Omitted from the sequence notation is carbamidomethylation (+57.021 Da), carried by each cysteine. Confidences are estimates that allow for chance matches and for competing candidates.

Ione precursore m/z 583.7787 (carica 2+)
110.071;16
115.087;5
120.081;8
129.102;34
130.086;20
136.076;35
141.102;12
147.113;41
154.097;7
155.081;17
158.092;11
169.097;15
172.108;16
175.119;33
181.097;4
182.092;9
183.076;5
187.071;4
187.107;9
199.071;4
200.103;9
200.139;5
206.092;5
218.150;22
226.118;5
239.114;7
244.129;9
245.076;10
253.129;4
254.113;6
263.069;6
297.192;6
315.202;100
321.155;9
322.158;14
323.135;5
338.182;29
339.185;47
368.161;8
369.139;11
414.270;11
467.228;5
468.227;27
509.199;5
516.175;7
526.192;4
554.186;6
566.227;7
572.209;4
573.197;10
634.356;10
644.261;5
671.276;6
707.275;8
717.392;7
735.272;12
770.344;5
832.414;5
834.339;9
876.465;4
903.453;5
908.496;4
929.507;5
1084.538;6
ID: QAADM[Oxidation]GYVPAK (almost certain, 99%)
Mods: oxidation on M5
Formula: C50H79N13O17S
Explained intensity: 55%
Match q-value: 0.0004
Fragment ions: y1 147.113, y2 218.150, y3 315.202, y4 414.270, y6 634.356, b2 200.103, y1-18 129.102, y1-17 130.086, y2-18 200.139, y3-18 297.192, y7-64 717.392, y8-64 832.414, y9-64 903.453, b2-18 182.092, b2-17 183.076, b3-18 253.129, b3-17 254.113, b4-17 369.139, b5-17 516.175, b6-18 572.209, b6-17 573.197, b7-18 735.272, b8-18 834.339, a2 172.108, int(PA-28) 141.102, int(PA) 169.097, int(AD) 187.071, int(DM[Oxidation]) 263.069, imm Y 136.076

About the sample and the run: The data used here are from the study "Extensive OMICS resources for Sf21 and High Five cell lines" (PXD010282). Species listed for the study: Spodoptera frugiperda and Trichoplusia ni. The sample: strain: Sf21; material: cells; extract: tryptic peptides, high pH reversed-phase prefractionated; method: MaxQuant Andromeda peak list, HCD FTMS. Enzyme: trypsin. These are deconvoluted peaks, so an ion of higher charge, the precursor included, can appear at its 1+ m/z.